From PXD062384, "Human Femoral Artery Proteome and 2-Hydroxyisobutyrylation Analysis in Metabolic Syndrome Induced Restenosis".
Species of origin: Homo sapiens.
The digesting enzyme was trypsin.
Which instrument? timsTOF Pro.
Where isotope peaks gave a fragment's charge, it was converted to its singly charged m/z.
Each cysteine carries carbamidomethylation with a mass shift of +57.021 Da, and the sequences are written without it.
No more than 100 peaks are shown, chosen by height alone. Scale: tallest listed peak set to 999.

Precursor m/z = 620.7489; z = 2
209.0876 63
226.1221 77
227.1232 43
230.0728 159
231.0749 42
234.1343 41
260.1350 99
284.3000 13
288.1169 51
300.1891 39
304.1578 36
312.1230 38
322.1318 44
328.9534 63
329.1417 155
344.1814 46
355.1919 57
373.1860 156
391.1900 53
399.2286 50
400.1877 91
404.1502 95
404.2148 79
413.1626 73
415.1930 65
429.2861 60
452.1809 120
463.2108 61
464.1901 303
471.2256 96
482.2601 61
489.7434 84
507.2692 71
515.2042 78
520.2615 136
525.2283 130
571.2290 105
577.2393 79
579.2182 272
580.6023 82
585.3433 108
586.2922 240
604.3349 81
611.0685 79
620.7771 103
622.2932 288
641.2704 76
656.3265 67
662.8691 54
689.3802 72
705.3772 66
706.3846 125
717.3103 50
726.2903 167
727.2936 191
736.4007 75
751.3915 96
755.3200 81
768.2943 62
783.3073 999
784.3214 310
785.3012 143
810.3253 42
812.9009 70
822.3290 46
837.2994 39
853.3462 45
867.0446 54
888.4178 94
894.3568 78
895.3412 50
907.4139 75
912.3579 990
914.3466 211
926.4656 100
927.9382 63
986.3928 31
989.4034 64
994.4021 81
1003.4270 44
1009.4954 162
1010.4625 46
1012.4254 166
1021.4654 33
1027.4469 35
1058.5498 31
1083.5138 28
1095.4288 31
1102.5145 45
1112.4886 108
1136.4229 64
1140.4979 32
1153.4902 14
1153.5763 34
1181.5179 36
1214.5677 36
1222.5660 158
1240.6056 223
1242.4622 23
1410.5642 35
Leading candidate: DNVEGFN[Deamidated]CER [near certain, 99%]
Calculated monoisotopic mass: 1239.4826 Da; From protein: Laminin subunit gamma-1 (LAMC1, P11047); Taxon: Homo sapiens; Precursor neutral mass: 1239.483 Da
Marked peaks: 304.16: y2; 464.19: y3; 579.22: y4; 726.29: y5; 783.31: y6; 912.36: y7; 230.07: b2; 329.14: b3; 515.20: b5; 894.36: y7-H2O; 895.34: y7-NH3; 994.40: y8-NH3; 312.12: b3-NH3; 231.07: b2 iso1